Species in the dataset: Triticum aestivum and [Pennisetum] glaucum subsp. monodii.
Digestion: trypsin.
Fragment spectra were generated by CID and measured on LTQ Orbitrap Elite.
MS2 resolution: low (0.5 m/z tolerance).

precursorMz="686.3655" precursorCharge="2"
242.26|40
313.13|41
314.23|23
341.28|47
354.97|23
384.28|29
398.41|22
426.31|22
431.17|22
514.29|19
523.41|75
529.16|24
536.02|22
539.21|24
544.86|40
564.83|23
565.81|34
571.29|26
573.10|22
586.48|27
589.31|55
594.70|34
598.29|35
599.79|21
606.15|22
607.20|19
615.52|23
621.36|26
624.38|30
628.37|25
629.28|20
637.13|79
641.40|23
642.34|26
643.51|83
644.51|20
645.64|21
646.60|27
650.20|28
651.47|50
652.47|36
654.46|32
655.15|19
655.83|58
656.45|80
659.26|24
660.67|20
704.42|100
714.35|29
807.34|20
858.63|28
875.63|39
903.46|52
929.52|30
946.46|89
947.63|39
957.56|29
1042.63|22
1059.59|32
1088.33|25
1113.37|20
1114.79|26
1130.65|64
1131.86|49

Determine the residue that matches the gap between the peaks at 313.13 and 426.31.
Observed 113.18, residue mass 113.08, matched to leucine or isoleucine (L/I).

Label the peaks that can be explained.
y5 = 589.31, y6 +D = 704.42, y7 +K[Carbamyl] = 875.63, y8 +A = 946.46, y9 +I = 1059.59, y10 +A = 1130.65, y10(2+) = 565.81, b2 +IQ = 242.26, b3 +A = 313.13, b4 +I = 426.31, y4-H2O = 514.29, y5-H2O = 571.29, b6-NH3 = 651.47, a4 = 398.41, y8 isotope = 947.63

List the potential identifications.
- IQAIAK[Carbamyl]DGEVER: fairly confident

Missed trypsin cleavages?
Count: 0.

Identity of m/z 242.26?
The peak at m/z 242.26 is assigned to b2, which represents the first 2 residues (IQ), charge 1+.